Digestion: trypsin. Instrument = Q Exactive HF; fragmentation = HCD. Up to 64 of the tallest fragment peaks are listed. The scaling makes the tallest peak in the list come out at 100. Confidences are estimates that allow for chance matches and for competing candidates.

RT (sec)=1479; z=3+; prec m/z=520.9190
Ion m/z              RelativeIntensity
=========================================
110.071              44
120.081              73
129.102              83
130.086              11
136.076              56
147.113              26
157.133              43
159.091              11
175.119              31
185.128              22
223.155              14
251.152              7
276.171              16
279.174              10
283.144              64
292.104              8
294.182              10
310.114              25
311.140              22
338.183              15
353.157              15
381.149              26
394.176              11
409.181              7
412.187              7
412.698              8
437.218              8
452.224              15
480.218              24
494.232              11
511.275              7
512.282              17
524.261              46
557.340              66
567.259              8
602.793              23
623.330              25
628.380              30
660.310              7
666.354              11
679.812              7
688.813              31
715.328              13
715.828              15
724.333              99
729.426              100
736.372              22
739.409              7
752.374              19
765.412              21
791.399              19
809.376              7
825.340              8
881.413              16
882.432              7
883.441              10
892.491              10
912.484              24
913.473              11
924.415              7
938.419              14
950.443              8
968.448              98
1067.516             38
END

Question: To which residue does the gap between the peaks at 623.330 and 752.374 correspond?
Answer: That is a gap of 129.044, so it matches glutamate (E) (residue mass 129.043).

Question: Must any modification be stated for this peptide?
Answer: None to report.

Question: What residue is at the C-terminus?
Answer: It is arginine (R).

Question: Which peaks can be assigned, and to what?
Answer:
175.119  y1
338.183  y2
524.261  y3
623.330  y4
752.374  y5
881.413  y6
968.448  y7
1067.516  y8
602.793  y9++
660.310  y10++
688.813  y11++
724.333  y12++
185.128  b2
494.232  b5
809.376  b8
938.419  b9
950.443  y7-H2O
679.812  y11-H2O++
715.328  y12-H2O++
715.828  y12-NH3++
157.133  a2
310.114  internal GDH
381.149  internal AGDH
409.181  internal GDHV
110.071  immonium H
136.076  immonium Y
159.091  immonium W

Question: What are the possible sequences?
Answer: IAGDHVSEEVWYR (near certain)
Probable second peptide in the scan: FYTAPTAIR [z=2] - b2 311.140, b3 412.187, y5 557.340, y6 628.380, y7 729.426, y8 892.491